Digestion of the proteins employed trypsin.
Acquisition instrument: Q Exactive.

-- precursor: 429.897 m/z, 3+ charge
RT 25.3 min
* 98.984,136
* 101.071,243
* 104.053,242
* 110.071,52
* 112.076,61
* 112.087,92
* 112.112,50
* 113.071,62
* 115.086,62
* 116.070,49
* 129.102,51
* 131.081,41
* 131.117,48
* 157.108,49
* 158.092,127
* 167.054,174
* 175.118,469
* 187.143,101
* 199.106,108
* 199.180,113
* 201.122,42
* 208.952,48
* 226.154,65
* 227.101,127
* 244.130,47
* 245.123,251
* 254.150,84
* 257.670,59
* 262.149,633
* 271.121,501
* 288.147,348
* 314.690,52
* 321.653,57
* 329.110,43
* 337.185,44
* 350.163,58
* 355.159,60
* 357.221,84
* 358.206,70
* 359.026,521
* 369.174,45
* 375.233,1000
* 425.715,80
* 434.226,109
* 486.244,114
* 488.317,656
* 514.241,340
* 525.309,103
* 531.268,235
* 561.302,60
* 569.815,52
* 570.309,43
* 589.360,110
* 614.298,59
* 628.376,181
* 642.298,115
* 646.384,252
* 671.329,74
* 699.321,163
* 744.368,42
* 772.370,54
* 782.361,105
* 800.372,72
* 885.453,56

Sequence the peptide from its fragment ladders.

In neutral form, the 3+ precursor at m/z 429.897 has a mass of 1286.669 Da.

The y-ion series, read from the C-terminus, with a start of 19.018 (water plus a proton):
y1 175.118: +156.100 = R
y2 262.149: +87.031 = S
y3 375.233: +113.084 = L/I
y4 488.317: +113.084 = L/I
y5 589.360: +101.043 = T
y6 646.384: +57.024 = G
The last y ion falls 641.29 short of MH+, which corresponds to a gap, left open

Here is the b series, read from the N-terminus and starting from a proton (1.007):
b2 288.147: +287.140 = a gap consistent with M + R, or T + W
b4 514.241: +226.094 = a gap consistent with E + P
b5 642.298: +128.057 = Q
b6 699.321: +57.023 = G
b7 800.372: +101.051 = T

What the steps support is [287.140][226.094]QGTLLSR; they leave the rest open. L = Leu or Ile.

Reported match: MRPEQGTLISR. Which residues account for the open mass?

287.140 Da is MR, whose residues add up to 287.142.
226.094 Da is PE, whose residues add up to 226.095.
Peptide mass: 1286.677 Da (calculated).

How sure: near certain
Fragment assignments: y1 = 175.118, y2 = 262.149, y3 = 375.233, y4 = 488.317, y5 = 589.360, y6 = 646.384, b2 = 288.147, b4 = 514.241, b5 = 642.298, b5++ = 321.653, b6 = 699.321, b6++ = 350.163, b7 = 800.372, y1-H2O = 157.108, y1-NH3 = 158.092, y2-NH3 = 245.123, y3-H2O = 357.221, y3-NH3 = 358.206, y6-H2O = 628.376, y6-H2O++ = 314.690, y10-H2O++ = 569.815, y10-NH3++ = 570.309, b2-NH3 = 271.121, b7-H2O = 782.361, a4 = 486.244, a6 = 671.329, a7 = 772.370, internal PE-CO = 199.106, internal IS = 201.122, internal PE = 227.101, internal PEQ = 355.159, imm Q = 101.071, imm M = 104.053, imm R-NH3 = 112.087